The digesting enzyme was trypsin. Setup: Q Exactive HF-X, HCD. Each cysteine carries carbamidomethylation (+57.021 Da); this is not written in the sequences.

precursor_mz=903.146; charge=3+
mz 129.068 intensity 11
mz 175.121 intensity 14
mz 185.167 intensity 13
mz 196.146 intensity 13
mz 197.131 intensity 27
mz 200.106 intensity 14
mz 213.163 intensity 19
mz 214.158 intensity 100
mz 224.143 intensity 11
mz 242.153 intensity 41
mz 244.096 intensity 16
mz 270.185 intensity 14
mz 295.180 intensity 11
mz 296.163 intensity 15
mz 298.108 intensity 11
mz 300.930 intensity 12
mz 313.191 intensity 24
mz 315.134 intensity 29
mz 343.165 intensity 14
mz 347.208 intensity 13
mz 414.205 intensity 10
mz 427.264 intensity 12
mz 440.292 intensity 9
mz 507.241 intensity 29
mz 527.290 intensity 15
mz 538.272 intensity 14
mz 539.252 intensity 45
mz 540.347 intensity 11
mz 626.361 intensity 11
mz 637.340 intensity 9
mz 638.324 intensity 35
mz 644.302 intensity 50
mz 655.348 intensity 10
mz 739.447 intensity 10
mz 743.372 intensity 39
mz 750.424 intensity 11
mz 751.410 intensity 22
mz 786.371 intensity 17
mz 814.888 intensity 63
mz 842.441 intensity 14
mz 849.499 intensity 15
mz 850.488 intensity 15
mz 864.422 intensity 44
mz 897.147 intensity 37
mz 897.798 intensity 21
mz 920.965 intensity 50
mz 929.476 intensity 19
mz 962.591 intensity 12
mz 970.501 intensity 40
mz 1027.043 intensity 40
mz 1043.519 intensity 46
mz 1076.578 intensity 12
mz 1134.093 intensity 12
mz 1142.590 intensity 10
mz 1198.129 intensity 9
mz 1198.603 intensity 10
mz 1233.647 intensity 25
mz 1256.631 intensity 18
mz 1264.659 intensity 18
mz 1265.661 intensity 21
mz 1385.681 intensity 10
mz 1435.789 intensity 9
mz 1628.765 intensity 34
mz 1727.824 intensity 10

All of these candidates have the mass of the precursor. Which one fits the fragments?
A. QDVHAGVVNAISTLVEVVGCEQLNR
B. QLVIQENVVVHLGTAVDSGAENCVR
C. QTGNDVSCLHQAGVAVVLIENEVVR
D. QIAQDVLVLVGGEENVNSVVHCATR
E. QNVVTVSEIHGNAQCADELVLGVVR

D - QIAQDVLVLVGGEENVNSVVHCATR.

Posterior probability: 0.99
Fragment ions:
mz,ion
214.16,a2
814.89,y15²⁺
920.97,y17²⁺
644.30,y5
1043.52,y9
539.25,b5-NH3
864.42,y16²⁺
242.15,b2
970.50,y18²⁺
1027.04,y19²⁺
743.37,y6
897.15,p-H2O³⁺
638.32,b6-NH3
1628.77,y15
315.13,internal AQD
507.24,y4
1233.65,y23²⁺
313.19,b3
751.41,b7-NH3
213.16,internal VL
929.48,y8
1256.63,y11
786.37,y14²⁺
244.10,internal QD
296.16,b3-NH3
849.50,b8-H2O
200.11,internal AQ
538.27,b5-H2O
270.19,internal LVG
175.12,y1
343.17,internal QDV
842.44,y7
347.21,y3
185.17,internal VL-CO
427.26,internal DVLV
1134.09,y21²⁺
1076.58,y20²⁺
295.18,b3-H2O
750.42,b7-H2O
224.14,b2-H2O
1385.68,y12
1142.59,y10
1727.82,y16
655.35,b6
414.21,internal AQDV
1198.13,y22²⁺
637.34,b6-H2O